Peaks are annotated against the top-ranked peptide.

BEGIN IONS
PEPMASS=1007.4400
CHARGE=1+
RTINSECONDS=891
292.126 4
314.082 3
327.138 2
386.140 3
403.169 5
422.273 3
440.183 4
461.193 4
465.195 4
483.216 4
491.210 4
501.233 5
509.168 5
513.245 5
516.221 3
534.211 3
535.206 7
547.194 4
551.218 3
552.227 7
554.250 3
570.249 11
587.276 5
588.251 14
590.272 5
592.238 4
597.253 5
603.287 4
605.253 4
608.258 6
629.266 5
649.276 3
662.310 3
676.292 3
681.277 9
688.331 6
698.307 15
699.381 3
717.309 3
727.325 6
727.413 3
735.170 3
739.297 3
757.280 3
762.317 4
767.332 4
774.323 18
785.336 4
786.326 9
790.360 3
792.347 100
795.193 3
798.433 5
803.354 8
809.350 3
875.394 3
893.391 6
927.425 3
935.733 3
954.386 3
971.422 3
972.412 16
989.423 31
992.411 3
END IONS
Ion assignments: 292.126 is y2 +SW; 608.258 is y5 +TSQ; 792.347 is y7 +PS; 893.391 is y8 +T; 501.233 is b5; 588.251 is b6 +S; 803.354 is b8 +QS; 590.272 is y5-H2O; 774.323 is y7-H2O; 875.394 is y8-H2O; 483.216 is b5-H2O; 570.249 is b6-H2O; 698.307 is b7-H2O; 785.336 is b8-H2O; 786.326 is b8-NH3; 989.423 is precursor-H2O
Assignment: NTPSTSQSW
Match confidence: 99%
Chemical formula: C42H62N12O17
Monoisotopic mass: 1006.4356 Da
Matched intensity: 55%
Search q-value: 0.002
Source protein: Zinc finger protein AEBP2 (AEBP2, Q6ZN18)
Residues: 306-314
Neutral mass: 1006.433 Da
Order taken from the database: P3-S4

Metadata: This sample is of Homo sapiens origin. Take into account that no protease digestion was applied to these peptides. The instrument used was Bruker Daltonics timsTOF series.